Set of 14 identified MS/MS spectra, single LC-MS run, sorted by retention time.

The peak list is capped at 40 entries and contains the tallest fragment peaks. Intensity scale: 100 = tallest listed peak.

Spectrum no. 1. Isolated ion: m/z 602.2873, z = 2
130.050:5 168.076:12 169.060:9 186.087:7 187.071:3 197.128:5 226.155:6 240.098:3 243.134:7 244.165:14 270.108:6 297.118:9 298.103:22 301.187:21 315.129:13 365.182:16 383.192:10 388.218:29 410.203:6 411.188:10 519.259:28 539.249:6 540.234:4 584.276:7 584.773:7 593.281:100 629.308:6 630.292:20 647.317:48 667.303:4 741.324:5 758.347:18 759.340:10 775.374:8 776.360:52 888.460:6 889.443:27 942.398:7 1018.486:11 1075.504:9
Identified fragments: [(244.165, "y2"), (301.187, "y3"), (388.218, "y4"), (519.259, "y5"), (647.317, "y6"), (776.360, "y7"), (889.443, "y8"), (1018.486, "y9"), (1075.504, "y10"), (186.087, "b2"), (315.129, "b3"), (226.155, "y2-H2O"), (629.308, "y6-H2O"), (630.292, "y6-NH3"), (758.347, "y7-H2O"), (759.340, "y7-NH3"), (168.076, "b2-H2O"), (169.060, "b2-NH3"), (297.118, "b3-H2O"), (298.103, "b3-NH3"), (410.203, "b4-H2O"), (411.188, "b4-NH3"), (539.249, "b5-H2O"), (540.234, "b5-NH3"), (667.303, "b6-H2O"), (942.398, "b9-H2O"), (593.281, "precursor-H2O^2"), (187.071, "int GE"), (243.134, "int EL")]
Candidate sequences:
- QGELQ(deam)QMSGPK, probability 98%
Formula: C49H82N14O19S

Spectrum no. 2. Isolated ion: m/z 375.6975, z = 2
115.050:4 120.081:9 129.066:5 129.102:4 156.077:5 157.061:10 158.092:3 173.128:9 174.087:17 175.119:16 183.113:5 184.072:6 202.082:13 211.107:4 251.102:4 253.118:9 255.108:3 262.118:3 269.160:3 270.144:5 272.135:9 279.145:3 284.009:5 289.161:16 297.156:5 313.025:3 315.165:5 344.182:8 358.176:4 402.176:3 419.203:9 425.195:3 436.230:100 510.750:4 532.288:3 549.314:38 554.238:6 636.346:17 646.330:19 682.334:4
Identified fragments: [(175.119, "y1"), (289.161, "y2"), (436.230, "y3"), (549.314, "y4"), (636.346, "y5"), (202.082, "b2"), (315.165, "b3"), (158.092, "y1-NH3"), (272.135, "y2-NH3"), (419.203, "y3-NH3"), (532.288, "y4-NH3"), (184.072, "b2-H2O"), (297.156, "b3-H2O"), (174.087, "a2"), (262.118, "int FN"), (120.081, "F immonium")]
Candidate sequences:
- NSIFNR, probability 98%
Formula: C32H51N11O10

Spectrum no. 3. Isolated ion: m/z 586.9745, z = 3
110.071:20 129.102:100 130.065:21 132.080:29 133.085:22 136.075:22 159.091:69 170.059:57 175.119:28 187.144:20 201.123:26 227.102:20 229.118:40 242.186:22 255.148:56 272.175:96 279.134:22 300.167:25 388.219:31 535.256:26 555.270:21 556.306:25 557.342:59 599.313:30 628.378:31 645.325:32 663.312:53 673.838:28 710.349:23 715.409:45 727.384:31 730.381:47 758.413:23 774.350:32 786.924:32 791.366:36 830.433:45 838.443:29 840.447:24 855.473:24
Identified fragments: [(388.219, "y4"), (535.256, "y5"), (663.312, "y6"), (791.366, "y7"), (673.838, "y12^2"), (730.381, "y13^2"), (786.924, "y14^2"), (300.167, "b2"), (855.473, "b7"), (129.102, "y1-H2O"), (599.313, "y6-CH4SO"), (774.350, "y7-NH3"), (838.443, "b7-NH3"), (272.175, "a2"), (159.091, "W immonium")]
Candidate sequences:
- WLLKQGELQQM(ox)SGPK, probability 90%
Formula: C78H127N21O23S

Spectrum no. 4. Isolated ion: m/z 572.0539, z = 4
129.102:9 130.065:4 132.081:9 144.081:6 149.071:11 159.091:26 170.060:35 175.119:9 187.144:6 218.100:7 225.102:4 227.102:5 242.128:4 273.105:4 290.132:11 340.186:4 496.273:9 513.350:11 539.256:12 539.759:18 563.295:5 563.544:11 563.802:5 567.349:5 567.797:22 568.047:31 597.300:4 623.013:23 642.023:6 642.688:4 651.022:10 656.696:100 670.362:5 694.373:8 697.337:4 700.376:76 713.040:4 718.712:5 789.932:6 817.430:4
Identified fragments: [(175.119, "y1"), (597.300, "y5"), (623.013, "y16^3"), (656.696, "y17^3"), (700.376, "y18^3"), (789.932, "y13-NH3^2"), (290.132, "a2"), (567.797, "precursor-NH3^4"), (159.091, "W immonium"), (568.047, "precursor-NH3^4 iso1")]
Candidate sequences:
- WMTSLAPNRRTKFVSFTSR, probability 90%
Formula: C102H161N31O27S

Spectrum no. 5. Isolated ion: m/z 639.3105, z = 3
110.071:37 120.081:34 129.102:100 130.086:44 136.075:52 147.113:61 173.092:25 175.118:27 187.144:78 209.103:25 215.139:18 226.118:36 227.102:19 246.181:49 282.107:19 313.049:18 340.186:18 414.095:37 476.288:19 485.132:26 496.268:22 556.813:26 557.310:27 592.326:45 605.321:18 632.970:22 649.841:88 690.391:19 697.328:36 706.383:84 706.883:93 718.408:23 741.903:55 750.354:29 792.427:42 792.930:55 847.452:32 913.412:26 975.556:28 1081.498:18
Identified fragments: [(147.113, "y1"), (246.181, "y2"), (476.288, "y4"), (605.321, "y5"), (718.408, "y6"), (847.452, "y7"), (975.556, "y8"), (556.813, "y9^2"), (592.326, "y10^2"), (649.841, "y11^2"), (706.383, "y12^2"), (741.903, "y13^2"), (792.427, "y14^2"), (129.102, "y1-H2O"), (130.086, "y1-NH3"), (173.092, "int TA"), (209.103, "int AH"), (110.071, "H immonium"), (557.310, "y9^2 iso1"), (706.883, "y12^2 iso1"), (792.930, "y14^2 iso1")]
Candidate sequences:
- (carb)-EC(cam)TALDAHKELEMVVK, probability 99%
Formula: C80H134N22O28S2

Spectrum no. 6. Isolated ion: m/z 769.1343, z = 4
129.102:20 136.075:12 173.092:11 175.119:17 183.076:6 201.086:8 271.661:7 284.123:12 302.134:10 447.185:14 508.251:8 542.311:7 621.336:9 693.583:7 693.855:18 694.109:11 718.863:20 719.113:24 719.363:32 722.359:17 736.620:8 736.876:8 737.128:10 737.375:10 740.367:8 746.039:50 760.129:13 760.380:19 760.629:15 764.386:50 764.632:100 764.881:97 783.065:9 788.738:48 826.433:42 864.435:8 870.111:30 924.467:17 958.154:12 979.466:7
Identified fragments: [(175.119, "y1"), (542.311, "y4"), (271.661, "y4^2"), (722.359, "y18^3"), (746.039, "y19^3"), (788.738, "y20^3"), (826.433, "y21^3"), (870.111, "y22^3"), (924.467, "y23^3"), (958.154, "y24^3"), (718.863, "y24^4"), (736.620, "y25^4"), (201.086, "b2"), (302.134, "b3"), (183.076, "b2-H2O"), (284.123, "b3-H2O"), (447.185, "b4-H2O"), (173.092, "a2"), (764.386, "precursor-H2O^4"), (764.632, "precursor-NH3^4"), (136.075, "Y immonium"), (719.113, "y24^4 iso1"), (719.363, "y24^4 iso2"), (736.876, "y25^4 iso1"), (737.128, "y25^4 iso2"), (737.375, "y25^4 iso3"), (764.881, "precursor-NH3^4 iso1")]
Candidate sequences:
- EATYMLKASSQSEMKRWMTSLAPNRR picked at isotope +1, probability 90%
Formula: C130H214N40O40S3

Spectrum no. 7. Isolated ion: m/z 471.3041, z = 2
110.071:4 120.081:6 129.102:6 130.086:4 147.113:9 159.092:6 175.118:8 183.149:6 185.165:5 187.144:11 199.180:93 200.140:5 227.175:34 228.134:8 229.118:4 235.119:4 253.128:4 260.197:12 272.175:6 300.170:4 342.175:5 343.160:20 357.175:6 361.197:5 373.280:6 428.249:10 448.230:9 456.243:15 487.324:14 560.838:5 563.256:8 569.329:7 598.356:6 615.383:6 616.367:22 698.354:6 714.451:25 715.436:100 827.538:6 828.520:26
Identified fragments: [(147.113, "y1"), (260.197, "y2"), (373.280, "y3"), (487.324, "y4"), (616.367, "y5"), (715.436, "y6"), (828.520, "y7"), (227.175, "b2"), (569.329, "b5"), (129.102, "y1-H2O"), (130.086, "y1-NH3"), (300.170, "y5-NH3^2"), (199.180, "a2"), (200.140, "int NI-CO"), (228.134, "int NI"), (229.118, "int VQ(deam)"), (343.160, "int VQ(deam)N"), (357.175, "int Q(deam)NI"), (456.243, "int LVQ(deam)N")]
Candidate sequences:
- LLVQ(deam)NILK, probability 95%
Formula: C44H80N10O12

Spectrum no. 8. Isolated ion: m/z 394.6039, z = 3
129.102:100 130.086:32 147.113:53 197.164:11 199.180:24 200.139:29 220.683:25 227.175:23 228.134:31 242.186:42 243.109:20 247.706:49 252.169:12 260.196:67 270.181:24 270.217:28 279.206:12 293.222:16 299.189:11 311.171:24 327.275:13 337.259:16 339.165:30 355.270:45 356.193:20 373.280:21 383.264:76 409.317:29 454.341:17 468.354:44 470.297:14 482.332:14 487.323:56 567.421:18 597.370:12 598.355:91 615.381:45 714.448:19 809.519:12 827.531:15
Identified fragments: [(147.113, "y1"), (260.196, "y2"), (373.280, "y3"), (487.323, "y4"), (615.381, "y5"), (714.448, "y6"), (827.531, "y7"), (242.186, "b2"), (355.270, "b3"), (468.354, "b4"), (567.421, "b5"), (809.519, "b7"), (129.102, "y1-H2O"), (130.086, "y1-NH3"), (470.297, "y4-NH3"), (598.355, "y5-NH3"), (337.259, "b3-H2O"), (327.275, "a3"), (199.180, "int LL-CO"), (200.139, "int VQ-CO"), (227.175, "int LL"), (228.134, "int VQ"), (243.109, "int QN"), (356.193, "int QNI"), (454.341, "int KLLV")]
Candidate sequences:
- LKLLVQNILK, probability 99%
Formula: C56H104N14O13

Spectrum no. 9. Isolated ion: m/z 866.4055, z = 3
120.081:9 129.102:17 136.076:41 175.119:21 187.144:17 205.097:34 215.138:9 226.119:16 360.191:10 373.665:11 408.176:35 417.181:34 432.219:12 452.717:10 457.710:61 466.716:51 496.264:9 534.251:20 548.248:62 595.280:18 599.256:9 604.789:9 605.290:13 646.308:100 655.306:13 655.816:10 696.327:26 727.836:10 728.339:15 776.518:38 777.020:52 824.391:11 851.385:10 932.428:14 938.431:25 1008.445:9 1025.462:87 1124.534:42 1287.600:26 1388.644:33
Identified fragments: [(175.119, "y1"), (432.219, "y3"), (595.280, "y4"), (696.327, "y5"), (824.391, "y6"), (938.431, "y7"), (1025.462, "y8"), (1124.534, "y9"), (1287.600, "y10"), (1388.644, "y11"), (605.290, "b10^2"), (1008.445, "y8-NH3"), (728.339, "b12-H2O^2"), (120.081, "F immonium"), (136.076, "Y immonium")]
Candidate sequences:
- (ac)-YAADHFSVYITYVSNQTYQER, probability 99%
Formula: C118H165N29O38

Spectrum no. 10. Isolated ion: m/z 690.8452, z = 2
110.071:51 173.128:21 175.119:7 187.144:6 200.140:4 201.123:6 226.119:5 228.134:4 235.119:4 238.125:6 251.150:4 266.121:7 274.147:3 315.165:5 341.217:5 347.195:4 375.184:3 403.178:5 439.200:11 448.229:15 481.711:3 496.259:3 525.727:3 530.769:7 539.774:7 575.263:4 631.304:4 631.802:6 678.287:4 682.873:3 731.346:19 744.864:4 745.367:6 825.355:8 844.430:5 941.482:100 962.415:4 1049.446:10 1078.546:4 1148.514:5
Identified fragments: [(175.119, "y1"), (448.229, "y3"), (731.346, "y6"), (844.430, "y7"), (941.482, "y8"), (1078.546, "y9"), (539.774, "y9^2"), (530.769, "y9-H2O^2"), (235.119, "int HP"), (251.150, "int IH"), (110.071, "H immonium")]
Candidate sequences:
- (ac)-M(ox)IHPIPADSWR, probability 90%
Formula: C62H93N17O17S

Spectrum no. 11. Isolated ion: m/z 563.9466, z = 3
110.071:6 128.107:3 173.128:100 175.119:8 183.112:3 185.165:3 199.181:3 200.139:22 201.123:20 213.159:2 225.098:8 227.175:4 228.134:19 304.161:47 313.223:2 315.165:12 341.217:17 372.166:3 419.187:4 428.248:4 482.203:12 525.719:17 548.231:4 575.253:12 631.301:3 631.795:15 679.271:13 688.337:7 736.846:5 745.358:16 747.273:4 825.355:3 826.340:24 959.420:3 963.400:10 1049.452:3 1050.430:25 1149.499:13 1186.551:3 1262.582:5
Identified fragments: [(175.119, "y1"), (304.161, "y2"), (419.187, "y3"), (548.231, "y4"), (679.271, "y5"), (826.340, "y6"), (963.400, "y7"), (482.203, "y7^2"), (1050.430, "y8"), (525.719, "y8^2"), (1149.499, "y9"), (575.253, "y9^2"), (1262.582, "y10"), (631.795, "y10^2"), (688.337, "y11^2"), (745.358, "y12^2"), (201.123, "b2"), (315.165, "b3"), (428.248, "b4"), (736.846, "y12-NH3^2"), (183.112, "b2-H2O"), (173.128, "a2"), (185.165, "int LV-CO"), (199.181, "int LL-CO"), (200.139, "int LN-CO"), (213.159, "int LV"), (225.098, "int SH"), (227.175, "int LL"), (228.134, "int LN"), (341.217, "int LNL"), (372.166, "int SHF"), (110.071, "H immonium")]
Candidate sequences:
- SLNLLVSHFMEN(deam)ER, probability 99%
Formula: C73H116N20O24S

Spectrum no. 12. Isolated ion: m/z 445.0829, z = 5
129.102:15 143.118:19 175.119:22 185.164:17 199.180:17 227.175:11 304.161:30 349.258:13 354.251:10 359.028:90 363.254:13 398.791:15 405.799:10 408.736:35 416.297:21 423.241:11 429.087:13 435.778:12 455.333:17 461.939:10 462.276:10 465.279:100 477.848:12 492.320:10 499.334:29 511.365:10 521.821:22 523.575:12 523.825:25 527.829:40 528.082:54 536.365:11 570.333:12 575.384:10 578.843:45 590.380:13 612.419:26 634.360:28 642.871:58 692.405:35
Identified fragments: [(175.119, "y1"), (304.161, "y2"), (408.736, "y6^2"), (465.279, "y7^2"), (521.821, "y8^2"), (578.843, "y9^2"), (642.871, "y10^2"), (692.405, "y11^2"), (461.939, "y11^3"), (612.419, "b5"), (363.254, "b6^2"), (590.380, "b10^2"), (570.333, "y9-NH3^2"), (634.360, "y10-NH3^2"), (354.251, "b6-H2O^2"), (199.180, "int LL-CO"), (227.175, "int LL"), (499.334, "int TRLK"), (462.276, "y11^3 iso1")]
Candidate sequences:
- ITRLKLLVQNILKRVEER, probability 99%
Formula: C99H181N31O26

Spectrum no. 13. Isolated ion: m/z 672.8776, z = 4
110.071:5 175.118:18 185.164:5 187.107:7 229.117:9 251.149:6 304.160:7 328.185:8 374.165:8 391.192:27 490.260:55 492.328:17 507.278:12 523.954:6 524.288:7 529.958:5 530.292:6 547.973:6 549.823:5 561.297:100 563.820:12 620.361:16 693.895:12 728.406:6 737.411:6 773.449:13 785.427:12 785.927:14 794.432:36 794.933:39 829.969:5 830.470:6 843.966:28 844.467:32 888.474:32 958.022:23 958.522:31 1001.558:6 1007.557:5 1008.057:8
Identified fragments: [(175.118, "y1"), (304.160, "y2"), (391.192, "y3"), (490.260, "y4"), (561.297, "y5"), (773.449, "y7"), (888.474, "y8"), (1001.558, "y9"), (492.328, "b4"), (507.278, "b9^2"), (563.820, "b10^2"), (620.361, "b11^2"), (693.895, "b12^2"), (737.411, "b13^2"), (794.432, "b14^2"), (529.958, "b14^3"), (843.966, "b15^2"), (958.022, "b17^2"), (1007.557, "b18^2"), (374.165, "y3-NH3"), (728.406, "b13-H2O^2"), (785.427, "b14-H2O^2"), (187.107, "int VS"), (229.117, "int LD"), (251.149, "int LH"), (328.185, "int VLD"), (110.071, "H immonium"), (530.292, "b14^3 iso1"), (785.927, "b14-H2O^2 iso1"), (794.933, "b14^2 iso1"), (844.467, "b15^2 iso1"), (958.522, "b17^2 iso1"), (1008.057, "b18^2 iso1")]
Candidate sequences:
- KILHPSEAHILFSNVLDVLAVSER picked at isotope +1, probability 90%
Formula: C122H199N33O35

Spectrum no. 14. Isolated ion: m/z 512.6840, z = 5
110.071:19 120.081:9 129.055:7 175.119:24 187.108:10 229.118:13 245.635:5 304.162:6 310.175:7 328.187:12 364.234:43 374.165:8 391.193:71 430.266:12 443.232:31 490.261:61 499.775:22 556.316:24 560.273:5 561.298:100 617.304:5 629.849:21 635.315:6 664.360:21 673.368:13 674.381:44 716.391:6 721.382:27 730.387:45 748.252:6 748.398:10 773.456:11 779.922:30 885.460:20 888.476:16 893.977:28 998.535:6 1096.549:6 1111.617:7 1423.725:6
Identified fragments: [(175.119, "y1"), (304.162, "y2"), (391.193, "y3"), (490.261, "y4"), (245.635, "y4^2"), (561.298, "y5"), (674.381, "y6"), (773.456, "y7"), (888.476, "y8"), (364.234, "b3"), (748.398, "b7"), (885.460, "b8"), (443.232, "b8^2"), (998.535, "b9"), (499.775, "b9^2"), (1111.617, "b10"), (556.316, "b10^2"), (629.849, "b11^2"), (673.368, "b12^2"), (730.387, "b13^2"), (779.922, "b14^2"), (893.977, "b16^2"), (374.165, "y3-NH3"), (664.360, "b12-H2O^2"), (721.382, "b13-H2O^2"), (187.108, "int VS"), (229.118, "int LD"), (328.187, "int VLD"), (635.315, "int PSEAHI"), (110.071, "H immonium"), (120.081, "F immonium")]
Candidate sequences:
- ILHPSEAHILFSNVLDVLAVSER, probability 99%
Formula: C116H187N31O34

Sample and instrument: The sample was obtained from Homo sapiens. Protein digestion was performed with trypsin. These are HCD spectra.